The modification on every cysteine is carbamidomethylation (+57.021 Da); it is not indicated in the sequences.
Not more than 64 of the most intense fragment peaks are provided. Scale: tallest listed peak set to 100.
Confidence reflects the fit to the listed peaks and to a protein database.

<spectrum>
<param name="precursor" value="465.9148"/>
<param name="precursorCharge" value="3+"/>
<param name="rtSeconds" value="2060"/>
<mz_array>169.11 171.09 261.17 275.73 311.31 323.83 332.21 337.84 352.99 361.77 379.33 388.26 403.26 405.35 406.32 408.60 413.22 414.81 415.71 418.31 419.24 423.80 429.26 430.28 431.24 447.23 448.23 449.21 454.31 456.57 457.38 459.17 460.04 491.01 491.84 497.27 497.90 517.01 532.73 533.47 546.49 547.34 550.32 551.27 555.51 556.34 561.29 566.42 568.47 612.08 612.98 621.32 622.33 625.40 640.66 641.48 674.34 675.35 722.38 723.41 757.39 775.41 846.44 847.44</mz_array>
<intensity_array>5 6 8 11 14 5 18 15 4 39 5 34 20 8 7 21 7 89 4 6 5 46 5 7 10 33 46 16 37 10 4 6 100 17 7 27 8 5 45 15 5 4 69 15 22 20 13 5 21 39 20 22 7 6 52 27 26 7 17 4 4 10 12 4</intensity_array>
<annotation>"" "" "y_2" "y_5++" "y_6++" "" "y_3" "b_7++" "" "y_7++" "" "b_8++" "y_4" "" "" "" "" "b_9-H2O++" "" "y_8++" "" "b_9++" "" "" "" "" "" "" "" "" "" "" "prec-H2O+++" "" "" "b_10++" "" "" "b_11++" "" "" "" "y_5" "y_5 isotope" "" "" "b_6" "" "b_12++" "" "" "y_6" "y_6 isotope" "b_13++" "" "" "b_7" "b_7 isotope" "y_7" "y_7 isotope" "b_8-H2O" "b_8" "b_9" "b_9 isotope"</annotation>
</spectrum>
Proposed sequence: TGIM[Oxidation]AAITAFAANK
How sure: 99%
Modified residues: oxidation on M4
Chemical formula: C61H102N16O19S
Theoretical neutral mass: 1394.7228 Da
Bonds covered: 8 of 13
Order taken from the database: T1-A6

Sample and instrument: The sample was taken from Equus caballus. Digestion protease: trypsin. Instrument for these spectra: Orbitrap Fusion. Low-resolution MS/MS; allow 0.5 m/z on fragment masses.